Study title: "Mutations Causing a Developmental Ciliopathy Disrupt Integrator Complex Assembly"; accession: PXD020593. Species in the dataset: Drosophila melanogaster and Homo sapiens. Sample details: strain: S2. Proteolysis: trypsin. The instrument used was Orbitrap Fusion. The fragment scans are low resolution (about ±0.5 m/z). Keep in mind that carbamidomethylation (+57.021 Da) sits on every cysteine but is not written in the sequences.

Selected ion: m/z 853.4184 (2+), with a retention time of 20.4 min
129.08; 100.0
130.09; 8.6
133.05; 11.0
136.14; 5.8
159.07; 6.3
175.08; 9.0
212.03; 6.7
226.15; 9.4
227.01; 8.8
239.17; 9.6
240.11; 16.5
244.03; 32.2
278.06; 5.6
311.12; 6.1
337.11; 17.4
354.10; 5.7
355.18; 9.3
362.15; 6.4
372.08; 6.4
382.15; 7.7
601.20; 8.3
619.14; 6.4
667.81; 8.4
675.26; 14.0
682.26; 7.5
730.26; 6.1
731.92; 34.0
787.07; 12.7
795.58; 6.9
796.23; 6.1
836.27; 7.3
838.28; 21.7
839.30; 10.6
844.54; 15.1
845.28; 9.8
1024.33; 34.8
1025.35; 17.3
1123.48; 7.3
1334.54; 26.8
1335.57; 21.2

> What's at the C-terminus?
Arginine (R).

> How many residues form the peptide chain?
The peptide is 14 residues long.

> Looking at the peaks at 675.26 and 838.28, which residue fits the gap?
The residue mass of tyrosine (Y) is 163.06, which matches the gap of 163.02.

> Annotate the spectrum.
175.08 y1 +R, 675.26 y6, 838.28 y7 +Y, 1024.33 y8 +W, 1123.48 y9 +V, 619.14 y10(2+) +N, 1334.54 y11 +P, 667.81 y11(2+), 731.92 y12(2+) +K, 244.03 b2 +DQ, 372.08 b3 +K, 682.26 b6 +PNV, 787.07 y13-H2O(2+), 226.15 b2-H2O, 354.10 b3-H2O, 355.18 b3-NH3, 844.54 p-H2O(2+), 845.28 p-NH3(2+), 136.14 immonium Y, 159.07 immonium W, 839.30 y7 iso1, 1025.35 y8 iso1, 1335.57 y11 iso1

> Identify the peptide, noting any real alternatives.
DQKPNVWYSLNGER 99%

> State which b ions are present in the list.
b2, b3 and b6.

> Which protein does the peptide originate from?
Eukaryotic translation initiation factor 3 subunit I (eIF3i, O02195, Drosophila melanogaster), residues 31 to 44.